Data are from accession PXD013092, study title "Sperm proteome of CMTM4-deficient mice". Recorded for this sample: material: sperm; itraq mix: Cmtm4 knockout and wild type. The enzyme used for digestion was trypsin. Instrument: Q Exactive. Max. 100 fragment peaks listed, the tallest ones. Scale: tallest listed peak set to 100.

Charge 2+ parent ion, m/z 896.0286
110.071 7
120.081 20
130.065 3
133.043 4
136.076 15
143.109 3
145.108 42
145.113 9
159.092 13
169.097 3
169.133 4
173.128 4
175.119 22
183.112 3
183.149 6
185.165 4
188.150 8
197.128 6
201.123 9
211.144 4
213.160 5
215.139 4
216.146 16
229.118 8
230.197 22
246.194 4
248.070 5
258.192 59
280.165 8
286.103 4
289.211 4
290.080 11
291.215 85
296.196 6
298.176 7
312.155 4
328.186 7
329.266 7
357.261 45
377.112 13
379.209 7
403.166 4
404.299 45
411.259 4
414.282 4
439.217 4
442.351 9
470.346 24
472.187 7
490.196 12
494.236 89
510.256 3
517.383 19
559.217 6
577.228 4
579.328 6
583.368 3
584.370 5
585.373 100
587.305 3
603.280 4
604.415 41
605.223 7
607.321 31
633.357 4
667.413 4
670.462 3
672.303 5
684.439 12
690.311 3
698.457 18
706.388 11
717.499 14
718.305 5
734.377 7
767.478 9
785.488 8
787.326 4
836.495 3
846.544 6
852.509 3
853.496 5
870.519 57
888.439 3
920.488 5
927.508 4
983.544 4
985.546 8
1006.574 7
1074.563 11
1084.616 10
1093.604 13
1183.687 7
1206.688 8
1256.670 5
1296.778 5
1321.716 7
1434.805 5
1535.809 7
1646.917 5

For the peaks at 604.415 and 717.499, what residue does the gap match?
The spacing of 113.084 matches leucine or isoleucine (L/I), whose residue mass is 113.084.

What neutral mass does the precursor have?
In daltons, 1790.043, from (m/z − 1.00728) × 2.

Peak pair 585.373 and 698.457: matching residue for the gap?
A gap of 113.084 fits leucine or isoleucine (L/I), residue mass 113.084.

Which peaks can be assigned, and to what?
291.215 -> y1 +K(+144.10), 404.299 -> y2 +I, 517.383 -> y3 +L, 604.415 -> y4 +S, 717.499 -> y5 +I, 846.544 -> y6 +E, 1006.574 -> y7 +C(+57.02), 1093.604 -> y8 +S, 1206.688 -> y9 +L, 1321.716 -> y10 +D, 1434.805 -> y11 +L, 258.192 -> b1 +(+144.10)-L, 357.261 -> b2 +V, 470.346 -> b3 +L, 585.373 -> b4 +D, 698.457 -> b5 +L, 785.488 -> b6 +S, 1074.563 -> b8 +C(+57.02)E, 767.478 -> b6-H2O, 927.508 -> b7-H2O, 1256.670 -> b10-H2O, 230.197 -> a1, 329.266 -> a2, 442.351 -> a3, 670.462 -> a5, 173.128 -> LS-CO internal, 183.112 -> LS-H2O internal, 185.165 -> VL-CO internal, 201.123 -> LS internal, 213.160 -> VL internal, 229.118 -> LD internal, 248.070 -> SC(+57.02) internal, 290.080 -> C(+57.02)E internal, 328.186 -> VLD internal, 377.112 -> SC(+57.02)E internal, 403.166 -> C(+57.02)EI internal, 490.196 -> LSC(+57.02)E internal, 133.043 -> C(cam) immonium, 145.108 -> cleaved tag

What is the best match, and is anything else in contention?
1. (+144.10)-LVLDLSC(+57.02)EISLIK(+144.10), confident

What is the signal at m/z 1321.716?
The annotation at m/z 1321.716 is y10, which stands for the last 10 residues (DLSCEISLIK), charge 1+.

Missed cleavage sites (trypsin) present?
No, none.

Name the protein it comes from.
Zona pellucida-binding protein 1 (Zpbp, Q62522), residues 200 to 212.

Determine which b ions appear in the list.
b1, b2, b3, b4, b5, b6 and b8.